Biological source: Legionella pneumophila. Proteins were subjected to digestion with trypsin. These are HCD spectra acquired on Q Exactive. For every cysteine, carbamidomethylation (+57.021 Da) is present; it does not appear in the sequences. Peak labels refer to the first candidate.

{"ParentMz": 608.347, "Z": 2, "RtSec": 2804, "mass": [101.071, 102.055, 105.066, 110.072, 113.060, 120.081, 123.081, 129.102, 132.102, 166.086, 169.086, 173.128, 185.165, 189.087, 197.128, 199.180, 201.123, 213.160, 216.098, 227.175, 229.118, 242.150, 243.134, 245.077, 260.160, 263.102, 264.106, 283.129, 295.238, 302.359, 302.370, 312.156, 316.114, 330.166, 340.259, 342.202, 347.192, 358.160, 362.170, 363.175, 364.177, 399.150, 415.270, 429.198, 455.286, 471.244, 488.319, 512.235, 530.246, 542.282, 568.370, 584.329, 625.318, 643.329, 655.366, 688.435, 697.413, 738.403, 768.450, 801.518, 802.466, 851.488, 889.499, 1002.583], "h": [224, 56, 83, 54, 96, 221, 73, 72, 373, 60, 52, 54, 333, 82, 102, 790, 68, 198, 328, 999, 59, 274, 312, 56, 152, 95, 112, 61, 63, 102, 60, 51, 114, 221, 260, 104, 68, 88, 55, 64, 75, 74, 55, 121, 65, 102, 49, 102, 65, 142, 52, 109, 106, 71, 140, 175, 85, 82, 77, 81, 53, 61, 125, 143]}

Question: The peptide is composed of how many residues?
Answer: Residue count: 11.

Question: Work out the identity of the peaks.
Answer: 132.10 y(1); 260.16 y(2); 347.19 y(3); 227.18 b(2); 340.26 b(3); 568.37 b(5); 697.41 b(6); 768.45 b(7); 242.15 y(2)-H2O; 243.13 y(2)-NH3; 330.17 y(3)-NH3; 851.49 b(8)-H2O; 199.18 a(2); 316.11 internal-DEA; 342.20 internal-ILD; 358.16 internal-LDE; 429.20 internal-LDEA; 455.29 internal-LILD; 471.24 internal-ILDE; 101.07 imm Q; 102.06 imm E

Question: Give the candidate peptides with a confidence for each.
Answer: ILILDEATSQL
Assignment confidence: very strong

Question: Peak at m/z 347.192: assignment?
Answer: At m/z 347.192 the ion is y(3), which denotes the last 3 residues (SQL), charge 1+.

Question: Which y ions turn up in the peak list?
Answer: y1, y2 and y3.

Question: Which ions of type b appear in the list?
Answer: b2, b3, b5, b6 and b7.